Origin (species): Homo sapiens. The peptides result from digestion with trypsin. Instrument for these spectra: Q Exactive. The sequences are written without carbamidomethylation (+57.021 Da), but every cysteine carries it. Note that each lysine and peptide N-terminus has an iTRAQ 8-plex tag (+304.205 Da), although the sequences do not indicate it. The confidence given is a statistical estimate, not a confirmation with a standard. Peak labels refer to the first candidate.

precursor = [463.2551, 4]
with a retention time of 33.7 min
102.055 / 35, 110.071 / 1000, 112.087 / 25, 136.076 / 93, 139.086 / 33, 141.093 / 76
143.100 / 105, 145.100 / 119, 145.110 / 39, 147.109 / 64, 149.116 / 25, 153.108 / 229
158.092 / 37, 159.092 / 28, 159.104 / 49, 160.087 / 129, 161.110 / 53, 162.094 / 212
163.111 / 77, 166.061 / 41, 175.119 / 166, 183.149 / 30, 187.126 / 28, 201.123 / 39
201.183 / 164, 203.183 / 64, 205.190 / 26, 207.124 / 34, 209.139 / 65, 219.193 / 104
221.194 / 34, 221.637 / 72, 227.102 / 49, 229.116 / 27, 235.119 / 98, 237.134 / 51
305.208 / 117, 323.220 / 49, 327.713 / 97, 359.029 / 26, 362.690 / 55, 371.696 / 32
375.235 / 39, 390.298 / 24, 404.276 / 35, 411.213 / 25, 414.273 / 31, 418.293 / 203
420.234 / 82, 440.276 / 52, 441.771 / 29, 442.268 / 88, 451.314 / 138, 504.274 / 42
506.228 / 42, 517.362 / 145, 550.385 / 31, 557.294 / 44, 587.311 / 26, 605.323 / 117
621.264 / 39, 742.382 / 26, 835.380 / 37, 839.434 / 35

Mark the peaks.
y1 (175.12), y3 (375.24), y4 (504.27), y5 (605.32), y6 (742.38), y6^2+ (371.70), y7 (839.43), b1 (418.29), b2 (517.36), b3^2+ (327.71), b5^2+ (441.77), y1-NH3 (158.09), y5-H2O (587.31), y6-H2O^2+ (362.69), y7-H2O^2+ (411.21), a1 (390.30), TV internal (201.12), PH-CO internal (207.12), VH-CO internal (209.14), EP internal (227.10), VE internal (229.12), PH internal (235.12), VH internal (237.13), imm. E (102.06), imm. H (110.07), imm. R-NH3 (112.09)

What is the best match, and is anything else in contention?
LVHVEEPHTETVR, near certain

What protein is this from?
Alpha-2-macroglobulin (A2M, P01023), residues 720 to 732.